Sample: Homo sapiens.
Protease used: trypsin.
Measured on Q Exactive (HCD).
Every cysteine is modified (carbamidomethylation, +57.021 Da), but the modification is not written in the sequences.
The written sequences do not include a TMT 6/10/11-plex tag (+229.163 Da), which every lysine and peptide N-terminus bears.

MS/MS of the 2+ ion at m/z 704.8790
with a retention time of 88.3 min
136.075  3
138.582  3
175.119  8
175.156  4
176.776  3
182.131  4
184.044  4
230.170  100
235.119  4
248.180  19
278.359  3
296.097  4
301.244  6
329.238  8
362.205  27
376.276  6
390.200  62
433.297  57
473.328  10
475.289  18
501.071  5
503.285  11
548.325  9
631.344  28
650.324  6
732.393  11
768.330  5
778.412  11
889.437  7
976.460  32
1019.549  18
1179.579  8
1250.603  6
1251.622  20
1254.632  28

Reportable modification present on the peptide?
No, none to report.

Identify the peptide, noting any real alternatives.
CIQTEDGK
Match confidence: 0.99
Also possible: none

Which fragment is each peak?
230.170 intact tag | 390.200 b1 | 433.297 y2 | 976.460 b6 | 631.344 b3 | 362.205 a1 | 1019.549 y7 | 475.289 a2 | 503.285 b2 | 778.412 y5 | 732.393 b4 | 548.325 y3 | 376.276 y1

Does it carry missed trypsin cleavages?
Missed cleavages: none.